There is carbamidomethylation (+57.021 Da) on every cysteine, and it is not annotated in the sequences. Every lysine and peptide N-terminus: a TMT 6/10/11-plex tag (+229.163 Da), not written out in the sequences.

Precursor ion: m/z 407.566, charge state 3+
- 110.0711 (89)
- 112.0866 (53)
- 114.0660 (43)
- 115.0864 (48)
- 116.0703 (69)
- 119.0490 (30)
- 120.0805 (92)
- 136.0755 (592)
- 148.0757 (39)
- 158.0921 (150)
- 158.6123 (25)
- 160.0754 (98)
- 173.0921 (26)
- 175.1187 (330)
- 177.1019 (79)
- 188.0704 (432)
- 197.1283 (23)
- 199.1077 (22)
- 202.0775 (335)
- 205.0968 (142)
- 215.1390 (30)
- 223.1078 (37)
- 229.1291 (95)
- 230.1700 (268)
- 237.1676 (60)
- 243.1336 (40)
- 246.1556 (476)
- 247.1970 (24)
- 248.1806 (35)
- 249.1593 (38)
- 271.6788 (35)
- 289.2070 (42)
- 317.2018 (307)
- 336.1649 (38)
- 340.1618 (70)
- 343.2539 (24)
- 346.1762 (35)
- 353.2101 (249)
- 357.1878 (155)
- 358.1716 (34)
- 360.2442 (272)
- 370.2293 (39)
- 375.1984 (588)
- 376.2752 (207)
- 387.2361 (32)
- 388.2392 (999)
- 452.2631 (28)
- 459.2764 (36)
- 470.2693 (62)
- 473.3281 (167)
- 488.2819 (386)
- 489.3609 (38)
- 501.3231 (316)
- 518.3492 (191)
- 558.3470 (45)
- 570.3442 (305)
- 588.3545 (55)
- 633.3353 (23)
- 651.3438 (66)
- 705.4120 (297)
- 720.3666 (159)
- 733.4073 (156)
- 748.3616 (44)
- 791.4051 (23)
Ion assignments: 175.1187 is y1 +R, 246.1556 is y2 +A, 375.1984 is y3 +E, 488.2819 is y4 +I, 651.3438 is y5 +Y, 720.3666 is y6 +S(-h2o), 317.2018 is b1 +S, 388.2392 is b2 +A, 501.3231 is b3 +I, 570.3442 is b4 +S(-h2o), 733.4073 is b5 +Y, 158.0921 is y1-NH3, 229.1291 is y2-NH3, 357.1878 is y3-H2O, 358.1716 is y3-NH3, 470.2693 is y4-H2O, 633.3353 is y5-H2O, 370.2293 is b2-H2O, 289.2070 is a1, 360.2442 is a2, 473.3281 is a3, 705.4120 is a5, 215.1390 is internal IE-CO, 243.1336 is internal IE, 346.1762 is internal IS(-h2o)Y, 112.0866 is imm. R-NH3, 136.0755 is imm. Y, 230.1700 is whole tag
Putative peptide: SAIS(-h2o)YIEAR (confidence 80%); else something unlisted (confidence 20%)
Neutral mass: 1219.676 Da

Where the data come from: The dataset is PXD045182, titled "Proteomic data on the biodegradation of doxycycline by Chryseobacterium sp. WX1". Biological source: Chryseobacterium sp. P567. Recorded for this sample: strain: WX1; material: cells; time: 24 h; medium: doxycycline degradation medium. The peptides come from proteins digested with trypsin. MS instrument: Orbitrap Exploris 480 | fragmentation: HCD.